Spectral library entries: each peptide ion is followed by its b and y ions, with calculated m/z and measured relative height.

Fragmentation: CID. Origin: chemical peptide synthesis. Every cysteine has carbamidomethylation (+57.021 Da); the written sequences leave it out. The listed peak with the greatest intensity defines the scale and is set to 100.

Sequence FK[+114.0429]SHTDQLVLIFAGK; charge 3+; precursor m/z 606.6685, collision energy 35
204.134	3	y2
211.624	8	y4++
239.126	2	b3++
268.166	1	y5++
275.171	5	y3
307.656	4	b4++
324.708	3	y6++
358.180	6	b5++
374.242	6	y7++
390.214	15	b2
415.693	21	b6++
422.240	25	y4
430.784	8	y8++
477.246	5	b3
479.723	28	b7++
494.813	12	y9++
535.324	39	y5
536.265	100	b8++
552.327	7	y10++
585.799	99	b9++
614.305	6	b4
642.341	39	b10++
648.408	73	y6
671.380	4	y12++
698.883	29	b11++
715.352	44	b5
747.476	59	y7
772.417	13	b12++
807.936	10	b13++
830.379	7	b6
836.446	13	b14++
860.560	17	y8
958.438	5	b7
988.619	11	y9
1071.522	6	b8
1170.590	2	b9

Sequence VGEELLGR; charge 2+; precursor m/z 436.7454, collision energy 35
157.097	27	b2
175.119	17	y1
229.658	1	y4++
232.140	100	y2
286.140	28	b3
294.179	3	y5++
345.224	100	y3
358.701	28	y6++
387.211	10	y7++
415.182	48	b4
458.309	73	y4
528.266	35	b5
587.351	77	y5
641.350	35	b6
698.372	7	b7
716.394	53	y6
773.415	77	y7

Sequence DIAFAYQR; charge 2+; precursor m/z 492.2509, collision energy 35
175.119	5	y1
229.118	46	b2
300.155	35	b3
303.178	7	y2
342.677	2	y5++
378.195	17	y6++
434.737	2	y7++
447.224	26	b4
466.241	32	y3
518.261	21	b5
537.278	54	y4
681.324	5	b6
684.346	59	y5
755.383	100	y6
809.383	7	b7

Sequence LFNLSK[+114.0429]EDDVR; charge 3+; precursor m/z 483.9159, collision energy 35
175.119	2	y1
261.160	13	b2
274.187	29	y2
375.203	8	b3
389.214	5	y3
409.232	2	b6++
438.215	10	y6++
473.753	4	b7++
488.287	2	b4
504.241	11	y4
531.267	3	b8++
538.273	14	y8++
575.319	3	b5
588.780	15	b9++
595.294	100	y9++
633.284	15	y5
638.314	1	b10++
668.828	20	y10++
875.422	1	y6
962.454	3	y7

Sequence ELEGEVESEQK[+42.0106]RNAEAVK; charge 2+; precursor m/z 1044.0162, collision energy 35
317.218	12	y3
372.177	1	b3
429.198	5	b4
446.261	10	y4
517.298	9	y5
543.307	17	y9++
558.241	4	b5
607.828	3	y10++
631.341	11	y6
650.799	3	b11++
651.344	13	y11++
657.309	12	b6
715.865	8	y12++
728.849	5	b12++
765.400	23	y13++
786.352	17	b7
787.442	45	y7
821.389	12	b14++
829.921	20	y14++
858.432	100	y15++
873.384	4	b8
885.911	14	b15++
921.429	28	b16++
922.953	20	y16++
957.548	17	y8
970.963	14	b17++
979.495	39	y17++
1002.426	16	b9
1085.606	47	y9
1130.485	3	b10
1214.649	22	y10
1300.590	11	b11
1301.681	71	y11
1430.723	28	y12
1456.691	18	b12
1529.792	19	y13
1570.734	15	b13
1641.771	11	b14
1658.834	3	y14
1715.856	2	y15
1770.814	27	b15
1841.851	15	b16
1844.898	2	y16
1940.920	8	b17

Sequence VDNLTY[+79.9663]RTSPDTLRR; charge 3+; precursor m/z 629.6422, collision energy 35
215.103	6	b2
273.180	37	y4++
329.146	13	b3
331.220	2	y2
379.219	35	y6++
422.735	8	y7++
442.230	6	b4
471.708	2	b7++
473.259	4	y8++
522.232	4	b8++
543.277	6	b5
545.352	10	y4
551.310	4	y9++
565.748	8	b9++
614.274	8	b10++
660.379	2	y5
672.825	17	y10++
722.311	2	b12++
723.348	100	y11++
757.432	4	y6
778.853	4	b13++
779.891	31	y12++
786.307	2	b6
836.912	62	y13++
844.464	2	y7
856.904	21	b14++
894.425	48	y14++
1130.488	4	b9
1342.568	10	b11

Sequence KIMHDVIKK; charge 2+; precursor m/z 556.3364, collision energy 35
242.186	12	b2
275.208	12	y2
370.227	7	y6++
373.227	6	b3
388.292	7	y3
419.236	7	b7++
435.747	9	y7++
483.284	45	b8++
487.360	24	y4
492.289	100	y8++
510.286	13	b4
602.387	19	y5
625.313	31	b5
724.381	24	b6
739.446	26	y6
837.465	66	b7
870.487	58	y7
965.560	58	b8
983.571	35	y8

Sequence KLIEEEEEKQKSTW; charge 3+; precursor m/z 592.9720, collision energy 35
205.097	5	y1
242.186	2	b2
306.145	5	y2
355.270	2	b3
389.216	3	y6++
393.177	1	y3
436.224	1	b7++
453.738	9	y7++
484.313	2	b4
518.259	6	y8++
521.272	4	y4
564.793	2	b9++
582.780	5	y9++
613.356	3	b5
628.822	2	b10++
647.302	9	y10++
649.330	6	y5
692.870	7	b11++
711.823	15	y11++
736.386	5	b12++
742.398	4	b6
768.365	81	y12++
777.425	7	y6
786.909	17	b13++
824.907	100	y13++
871.441	10	b7
906.468	2	y7
1000.483	4	b8
1035.510	1	y8
1128.578	3	b9
1256.637	2	b10

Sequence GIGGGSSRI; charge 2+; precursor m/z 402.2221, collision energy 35
132.102	2	y1
171.113	27	b2
228.134	5	b3
260.148	3	y5++
285.156	5	b4
288.203	2	y2
317.169	14	y7++
336.675	7	b8++
342.177	4	b5
373.711	2	y8++
375.235	7	y3
429.209	2	b6
462.267	6	y4
519.289	11	y5
576.310	10	y6
633.331	100	y7
672.342	6	b8

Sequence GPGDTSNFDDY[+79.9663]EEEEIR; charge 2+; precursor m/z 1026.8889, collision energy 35
288.203	3	y2
327.130	10	b4
417.246	16	y3
428.178	12	b5
515.210	4	b6
546.288	27	y4
629.253	5	b7
639.232	2	y9++
675.331	27	y5
712.766	5	y10++
769.788	3	y11++
776.321	7	b8
804.373	31	y6
813.304	4	y12++
863.828	11	y13++
891.348	27	b9
921.341	5	y14++
949.852	13	y15++
998.378	17	y16++
1006.375	36	b10
1047.403	66	y7
1162.430	79	y8
1249.405	7	b11
1277.457	100	y9
1378.447	9	b12
1424.525	62	y10
1507.490	5	b13
1538.568	35	y11
1625.600	31	y12
1636.532	7	b14
1726.648	31	y13
1765.575	11	b15
1878.659	8	b16
1898.696	2	y15

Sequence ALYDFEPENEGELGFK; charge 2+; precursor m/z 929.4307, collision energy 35
348.192	2	b3
351.203	3	y3
447.222	1	y8++
463.219	5	b4
464.287	5	y4
610.287	6	b5
650.351	6	y6
698.325	1	y12++
739.330	32	b6
779.393	3	y7
837.370	16	y14++
893.436	4	y8
965.425	2	b8
1022.479	2	y9
1119.532	100	y10
1208.511	2	b10
1248.574	19	y11
1394.575	3	b12
1395.643	9	y12
1507.659	3	b13
1510.670	5	y13
1711.749	2	b15